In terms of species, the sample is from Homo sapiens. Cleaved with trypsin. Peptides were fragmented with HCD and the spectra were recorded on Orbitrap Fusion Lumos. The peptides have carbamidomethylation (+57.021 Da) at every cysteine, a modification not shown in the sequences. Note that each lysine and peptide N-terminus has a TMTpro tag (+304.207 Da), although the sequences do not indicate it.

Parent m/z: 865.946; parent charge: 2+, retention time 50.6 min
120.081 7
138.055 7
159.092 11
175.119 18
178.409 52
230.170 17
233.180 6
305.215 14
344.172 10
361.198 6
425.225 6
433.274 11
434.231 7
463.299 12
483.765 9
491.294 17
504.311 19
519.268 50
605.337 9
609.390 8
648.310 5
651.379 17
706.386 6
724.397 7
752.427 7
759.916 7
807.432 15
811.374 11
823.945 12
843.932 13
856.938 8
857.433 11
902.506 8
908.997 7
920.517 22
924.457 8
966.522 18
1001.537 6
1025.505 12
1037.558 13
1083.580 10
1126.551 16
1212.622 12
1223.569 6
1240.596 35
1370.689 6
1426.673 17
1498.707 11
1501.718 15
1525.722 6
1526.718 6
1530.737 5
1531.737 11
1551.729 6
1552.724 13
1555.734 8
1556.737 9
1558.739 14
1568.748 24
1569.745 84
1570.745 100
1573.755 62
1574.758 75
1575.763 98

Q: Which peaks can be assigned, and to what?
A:
| m/z | ion |
|---|---|
| 519.268 | y4 |
| 1240.596 | y10 |
| 920.517 | b5 |
| 175.119 | y1 |
| 491.294 | b1 |
| 1126.551 | y9 |
| 807.432 | b4 |
| 305.215 | tag ion |
| 1212.622 | b7 |
| 1025.505 | y8 |
| 463.299 | a1 |
| 857.433 | parent-NH3 2+ |
| 811.374 | y6 |
| 159.092 | W immonium |
| 1083.580 | b6 |
| 344.172 | y2-NH3 |
| 605.337 | b2 |
| 924.457 | y7 |
| 856.938 | parent-H2O 2+ |
| 902.506 | b5-H2O |
| 361.198 | y2 |
| 706.386 | b3 |
| 1223.569 | y10-NH3 |
| 1370.689 | b9 |
| 648.310 | y5 |

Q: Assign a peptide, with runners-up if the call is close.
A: WNTTLYEGTWR - high, 99%